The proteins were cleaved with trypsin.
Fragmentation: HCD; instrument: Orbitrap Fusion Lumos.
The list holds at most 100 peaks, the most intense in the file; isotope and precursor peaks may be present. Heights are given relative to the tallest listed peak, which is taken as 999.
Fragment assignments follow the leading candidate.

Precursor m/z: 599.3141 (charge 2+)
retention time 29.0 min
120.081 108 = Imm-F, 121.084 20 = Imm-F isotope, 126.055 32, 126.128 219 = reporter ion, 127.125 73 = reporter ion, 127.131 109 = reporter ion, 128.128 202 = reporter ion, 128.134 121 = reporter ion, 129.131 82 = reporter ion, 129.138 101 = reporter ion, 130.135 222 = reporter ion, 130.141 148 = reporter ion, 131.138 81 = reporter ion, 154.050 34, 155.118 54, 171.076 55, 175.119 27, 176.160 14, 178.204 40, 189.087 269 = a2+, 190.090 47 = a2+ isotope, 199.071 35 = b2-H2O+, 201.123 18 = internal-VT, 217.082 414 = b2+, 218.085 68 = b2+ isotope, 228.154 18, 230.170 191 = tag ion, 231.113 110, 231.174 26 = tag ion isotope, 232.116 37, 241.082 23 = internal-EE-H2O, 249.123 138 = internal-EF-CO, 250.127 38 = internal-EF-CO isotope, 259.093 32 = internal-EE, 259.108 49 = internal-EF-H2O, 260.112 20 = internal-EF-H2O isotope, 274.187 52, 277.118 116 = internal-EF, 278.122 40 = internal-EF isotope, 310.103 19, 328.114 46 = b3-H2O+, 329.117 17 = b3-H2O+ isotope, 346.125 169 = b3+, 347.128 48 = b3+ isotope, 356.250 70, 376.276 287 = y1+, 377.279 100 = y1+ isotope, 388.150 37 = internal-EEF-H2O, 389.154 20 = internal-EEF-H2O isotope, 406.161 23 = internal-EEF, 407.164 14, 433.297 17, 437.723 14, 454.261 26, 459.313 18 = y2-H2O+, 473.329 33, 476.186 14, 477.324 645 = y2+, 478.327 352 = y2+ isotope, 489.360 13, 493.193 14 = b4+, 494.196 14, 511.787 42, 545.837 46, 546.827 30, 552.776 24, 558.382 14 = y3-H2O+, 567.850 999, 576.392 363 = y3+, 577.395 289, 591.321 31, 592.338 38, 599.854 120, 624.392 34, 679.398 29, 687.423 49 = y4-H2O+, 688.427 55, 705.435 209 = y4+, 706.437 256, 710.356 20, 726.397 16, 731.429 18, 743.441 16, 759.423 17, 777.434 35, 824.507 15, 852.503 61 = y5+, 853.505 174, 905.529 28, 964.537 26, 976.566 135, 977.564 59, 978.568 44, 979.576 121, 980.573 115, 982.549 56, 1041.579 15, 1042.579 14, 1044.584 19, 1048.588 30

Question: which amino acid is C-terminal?
Lysine, K.

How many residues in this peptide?
Peptide length = 8 residues.

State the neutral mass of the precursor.
Multiplying (m/z − 1.00728) by 2 gives a neutral mass of 1196.614 Da.

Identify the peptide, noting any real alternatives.
SEEFEVTK(tmt), probability 0.99

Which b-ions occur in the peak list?
b2, b3 and b4.

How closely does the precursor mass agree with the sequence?
Error in ppm: +0.7 (calculated m/z 599.3137).